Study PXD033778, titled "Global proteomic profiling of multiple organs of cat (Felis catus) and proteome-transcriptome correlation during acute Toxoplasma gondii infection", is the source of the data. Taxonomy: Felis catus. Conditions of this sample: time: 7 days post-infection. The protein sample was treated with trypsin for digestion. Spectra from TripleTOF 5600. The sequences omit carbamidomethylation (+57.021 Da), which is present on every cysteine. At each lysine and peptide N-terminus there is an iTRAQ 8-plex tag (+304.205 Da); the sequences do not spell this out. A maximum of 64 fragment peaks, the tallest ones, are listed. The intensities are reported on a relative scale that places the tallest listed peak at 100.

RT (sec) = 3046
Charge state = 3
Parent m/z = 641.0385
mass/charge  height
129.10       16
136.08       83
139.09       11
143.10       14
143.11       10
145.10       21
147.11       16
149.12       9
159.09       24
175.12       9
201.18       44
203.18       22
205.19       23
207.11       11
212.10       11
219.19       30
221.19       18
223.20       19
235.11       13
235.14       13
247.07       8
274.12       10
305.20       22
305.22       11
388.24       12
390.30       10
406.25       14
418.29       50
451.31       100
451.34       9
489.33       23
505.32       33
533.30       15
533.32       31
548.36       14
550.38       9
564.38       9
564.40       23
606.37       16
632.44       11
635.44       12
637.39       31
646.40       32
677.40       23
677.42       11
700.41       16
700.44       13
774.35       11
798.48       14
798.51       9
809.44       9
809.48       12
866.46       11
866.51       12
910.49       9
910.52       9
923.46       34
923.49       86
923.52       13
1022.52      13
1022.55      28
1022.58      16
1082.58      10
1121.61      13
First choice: IDIYGFSALWK
Assignment confidence: 0.99
Lower-ranked matches: -
Modified residues: only the fixed ones; Molecular formula: C79[13C]14H141N19[15N]2O22; Monoisotopic mass: 1920.0970 Da; Mass error: -1.8 ppm; Matched intensity: 31%; Cleavages seen: 5 of 10; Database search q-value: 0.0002; Protein match: Peflin (LGALS3, A0ABI8A6P9)
Matched peaks: 451.31 (y1), 637.39 (y2), 418.29 (b1), 533.32 (b2), 646.40 (b3), 1082.58 (b7-H2O), 390.30 (a1), 505.32 (a2), 136.08 (Imm-Y), 159.09 (Imm-W)